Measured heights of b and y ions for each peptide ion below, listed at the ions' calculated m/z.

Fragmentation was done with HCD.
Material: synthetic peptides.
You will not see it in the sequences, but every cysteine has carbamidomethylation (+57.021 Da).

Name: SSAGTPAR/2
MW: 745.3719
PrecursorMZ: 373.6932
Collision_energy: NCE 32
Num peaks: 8
175.071 300 b2
175.119 749 y1
246.156 20 y2
343.209 519 y3
444.257 120 y4
501.278 859 y5
572.315 999 y6
659.347 80 y7

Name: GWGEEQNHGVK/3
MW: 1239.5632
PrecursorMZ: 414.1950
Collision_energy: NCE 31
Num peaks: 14
147.113 519 y1
220.634 30 y4^2
244.108 759 b2
246.181 110 y2
277.656 20 y5^2
303.203 460 y3
341.685 60 y6^2
406.206 270 y7^2
440.262 370 y4
470.728 110 y8^2
499.239 999 y9^2
554.305 460 y5
682.363 370 y6
811.406 649 y7

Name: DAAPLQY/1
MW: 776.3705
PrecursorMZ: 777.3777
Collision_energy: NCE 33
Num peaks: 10
182.081 82 y1
187.071 296 b2
258.108 275 b3
310.140 836 y2
355.161 377 b4
423.224 122 y3
468.245 82 b5
520.277 999 y4
591.314 102 y5
596.304 61 b6

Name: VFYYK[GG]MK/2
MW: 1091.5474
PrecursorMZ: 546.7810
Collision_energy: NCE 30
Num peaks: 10
147.113 40 y1
247.144 310 b2
278.153 50 y2
410.207 20 b3
423.713 30 y5^2
497.247 30 y6^2
520.291 230 y3
683.354 410 y4
846.418 999 y5
993.486 300 y6

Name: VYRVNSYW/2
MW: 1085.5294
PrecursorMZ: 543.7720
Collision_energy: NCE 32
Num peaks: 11
205.097 939 y1
263.139 50 b2
360.195 40 b6^2
368.160 160 y2
419.240 240 b3
518.309 80 b4
632.352 250 b5
719.383 929 b6
824.405 200 y6
882.447 999 b7
987.468 120 y7

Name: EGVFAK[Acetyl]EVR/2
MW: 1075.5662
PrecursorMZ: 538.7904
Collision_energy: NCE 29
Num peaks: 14
175.119 120 y1
187.071 290 b2
274.187 110 y2
286.140 170 b3
287.171 30 y4^2
322.690 80 y5^2
396.224 509 y6^2
403.230 310 y3
445.758 50 y7^2
504.245 10 b5
573.336 619 y4
644.373 969 y5
791.441 999 y6
890.509 60 y7

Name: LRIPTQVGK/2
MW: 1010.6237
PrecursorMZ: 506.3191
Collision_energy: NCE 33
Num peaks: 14
147.113 728 y1
204.134 874 y2
270.192 146 b2
291.192 42 b5^2
303.203 270 y3
355.221 42 b6^2
383.277 104 b3
532.309 62 y5
581.377 229 b5
629.362 187 y6
709.436 999 b6
742.446 104 y7
808.504 416 b7
865.525 375 b8

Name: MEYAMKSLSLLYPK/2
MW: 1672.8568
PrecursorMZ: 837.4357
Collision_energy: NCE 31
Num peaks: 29
147.113 100 y1
244.166 999 y2
261.090 290 b2
407.229 260 y3
424.154 220 b3
495.191 190 b4
520.313 40 y4
524.824 20 y9^2
577.783 10 b10^2
590.344 30 y10^2
625.862 50 y11^2
626.231 50 b5
633.397 30 y5
707.394 250 y12^2
720.429 70 y6
754.326 40 b6
771.915 60 y13^2
833.513 60 y7
841.358 50 b7
920.545 250 y8
954.442 30 b8
1041.474 50 b9
1048.640 180 y9
1154.558 90 b10
1179.681 130 y10
1250.718 90 y11
1267.642 90 b11
1413.781 60 y12
1430.706 100 b12

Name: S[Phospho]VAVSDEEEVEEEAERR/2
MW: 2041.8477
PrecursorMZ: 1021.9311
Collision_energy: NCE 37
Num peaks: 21
175.119 380 y1
267.074 90 b2
331.220 230 y2
338.111 180 b3
509.252 170 y8^2
531.300 140 y4
573.773 210 y9^2
638.294 250 y10^2
660.342 140 y5
702.815 999 y11^2
760.329 140 y12^2
789.385 150 y6
803.845 280 y13^2
853.379 270 y14^2
888.898 410 y15^2
918.428 70 y7
938.432 440 y16^2
1017.496 90 y8
1146.539 70 y9
1404.624 40 y11
1606.683 50 y13

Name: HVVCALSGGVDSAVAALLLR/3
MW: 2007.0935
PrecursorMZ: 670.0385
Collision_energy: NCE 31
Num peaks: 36
175.119 150 y1
237.135 100 b2
284.139 30 b5^2
288.203 140 y2
336.203 60 b3
340.681 40 b6^2
384.197 50 b7^2
401.287 170 y3
441.219 200 b9^2
490.753 170 b10^2
496.234 50 b4
514.371 260 y4
548.266 40 b11^2
567.271 230 b5
585.408 509 y5
591.782 130 b12^2
627.301 60 b13^2
656.445 999 y6
676.835 50 b14^2
680.355 370 b6
712.354 30 b15^2
755.514 699 y7
767.387 150 b7
824.408 90 b8
826.551 220 y8
881.430 559 b9
913.583 220 y9
980.498 120 b10
1028.610 450 y10
1095.525 80 b11
1182.557 30 b12
1184.700 30 y12
1241.721 30 y13
1253.594 90 b13
1328.753 30 y14
1494.737 20 b16

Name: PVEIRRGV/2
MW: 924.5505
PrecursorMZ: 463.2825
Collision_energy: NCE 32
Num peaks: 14
118.086 55 y1
197.128 555 b2
300.701 999 y5^2
326.171 296 b3
331.209 166 y3
365.222 204 y6^2
376.232 259 b6^2
404.743 166 b7^2
414.756 204 y7^2
487.310 55 y4
595.356 74 b5
600.394 148 y5
729.437 240 y6
828.505 130 y7

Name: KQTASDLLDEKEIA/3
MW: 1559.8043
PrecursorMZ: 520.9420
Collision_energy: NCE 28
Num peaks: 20
203.139 60 y2
257.161 30 b2
316.156 50 b6^2
352.677 30 y6^2
358.208 20 b3
372.698 60 b7^2
409.219 100 y7^2
429.246 60 b4
460.277 80 y4
516.278 40 b5
589.319 150 y5
631.305 699 b6
679.844 719 b12^2
704.346 659 y6
736.386 250 b13^2
744.389 999 b7
817.430 170 y7
857.473 90 b8
972.500 50 b9
1101.542 60 b10